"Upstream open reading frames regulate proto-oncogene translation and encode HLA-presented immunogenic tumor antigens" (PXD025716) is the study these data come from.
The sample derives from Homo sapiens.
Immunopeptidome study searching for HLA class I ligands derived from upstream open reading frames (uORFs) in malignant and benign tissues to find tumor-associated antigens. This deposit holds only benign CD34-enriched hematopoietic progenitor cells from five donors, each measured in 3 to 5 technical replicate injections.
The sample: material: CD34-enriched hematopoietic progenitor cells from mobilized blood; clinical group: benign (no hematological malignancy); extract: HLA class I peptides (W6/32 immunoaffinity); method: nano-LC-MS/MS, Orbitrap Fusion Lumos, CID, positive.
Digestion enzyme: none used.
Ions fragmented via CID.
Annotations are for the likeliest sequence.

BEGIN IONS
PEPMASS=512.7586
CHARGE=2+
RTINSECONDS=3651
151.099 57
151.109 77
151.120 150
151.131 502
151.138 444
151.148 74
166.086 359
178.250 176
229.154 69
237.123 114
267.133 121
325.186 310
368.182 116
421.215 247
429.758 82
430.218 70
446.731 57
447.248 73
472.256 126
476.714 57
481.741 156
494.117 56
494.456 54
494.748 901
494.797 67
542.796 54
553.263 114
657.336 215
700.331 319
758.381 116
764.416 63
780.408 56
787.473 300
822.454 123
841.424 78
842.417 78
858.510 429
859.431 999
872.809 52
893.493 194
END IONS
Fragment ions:
166.086	y(1) +F
267.133	y(2) +T
368.182	y(3) +T
553.263	y(5) +GQ
700.331	y(6) +F
325.186	b(4)
472.256	b(5) +F
657.336	b(7) +GQ
758.381	b(8) +T
859.431	b(9) +T
841.424	b(9)-H2O
Peptide: APGVFGQTTF
How sure: very high, 99%
Calculated monoisotopic mass: 1023.5025 Da
Precursor error: +0.1 ppm
Explained intensity: 37%
Species: Homo sapiens
Measured neutral mass: 1023.503 Da
Order not shown by the fragments: A1-V4, G6-Q7